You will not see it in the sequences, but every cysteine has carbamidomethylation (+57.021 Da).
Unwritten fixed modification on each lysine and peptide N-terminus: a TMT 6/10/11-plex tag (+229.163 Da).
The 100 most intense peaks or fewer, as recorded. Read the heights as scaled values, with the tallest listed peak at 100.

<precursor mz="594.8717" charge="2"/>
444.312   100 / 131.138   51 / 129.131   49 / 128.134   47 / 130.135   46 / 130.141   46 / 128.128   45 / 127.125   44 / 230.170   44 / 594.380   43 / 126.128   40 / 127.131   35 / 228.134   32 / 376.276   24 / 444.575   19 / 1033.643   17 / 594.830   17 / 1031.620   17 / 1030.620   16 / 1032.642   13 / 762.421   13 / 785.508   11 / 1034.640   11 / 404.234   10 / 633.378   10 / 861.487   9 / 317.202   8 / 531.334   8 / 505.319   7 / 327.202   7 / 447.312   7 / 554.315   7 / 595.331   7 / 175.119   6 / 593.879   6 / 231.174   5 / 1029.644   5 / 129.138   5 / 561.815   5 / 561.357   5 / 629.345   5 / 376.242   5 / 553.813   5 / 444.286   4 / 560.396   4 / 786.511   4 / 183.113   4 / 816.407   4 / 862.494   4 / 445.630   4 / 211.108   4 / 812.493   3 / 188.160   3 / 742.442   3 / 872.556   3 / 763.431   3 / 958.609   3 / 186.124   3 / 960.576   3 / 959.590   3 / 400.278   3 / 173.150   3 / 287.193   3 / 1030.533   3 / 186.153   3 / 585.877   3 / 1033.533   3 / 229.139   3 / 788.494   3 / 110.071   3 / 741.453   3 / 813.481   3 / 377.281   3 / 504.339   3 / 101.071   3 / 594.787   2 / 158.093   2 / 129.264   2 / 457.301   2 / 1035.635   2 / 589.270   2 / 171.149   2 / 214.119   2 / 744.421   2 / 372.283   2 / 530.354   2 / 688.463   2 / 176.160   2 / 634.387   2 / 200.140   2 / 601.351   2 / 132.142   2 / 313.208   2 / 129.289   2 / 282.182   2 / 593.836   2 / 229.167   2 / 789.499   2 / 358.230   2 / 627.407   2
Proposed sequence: SSPQLAK [almost certain]
Mods: only the fixed ones; Elemental formula: C47[13C]8H95N11[15N]2O15; Error: +0.7 ppm; Bonds covered: 5 of 6; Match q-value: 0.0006; Taxon: Rattus norvegicus; Order not fixed by the main ion series: P3-Q4
Matched peaks: 101.071 [immonium Q], 126.128 [reporter ion], 127.125 [reporter ion], 127.131 [reporter ion], 128.128 [reporter ion], 128.134 [reporter ion], 129.131 [reporter ion], 129.138 [reporter ion], 130.135 [reporter ion], 130.141 [reporter ion], 131.138 [reporter ion], 132.142 [reporter ion M+1], 230.170 [whole tag], 231.174 [whole tag M+1], 317.202 [b1], 376.242 [a2], 376.276 [y1], 377.281 [y1 M+1], 404.234 [b2], 447.312 [y2], 560.396 [y3], 601.351 [a4], 629.345 [b4], 785.508 [y5], 786.511 [y5 M+1]

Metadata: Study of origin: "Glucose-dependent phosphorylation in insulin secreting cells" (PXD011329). Species of origin: Rattus norvegicus. Sample details: strain: INS-1E; material: cell lysate; medium: Krebs-Ringer bicarbonate HEPES buffer; multiplexed conditions: high glucose 16.7 mM and low glucose 2.5 mM at 5, 30 and 60 min. Proteins were digested with trypsin. Instrument = LTQ Orbitrap Elite.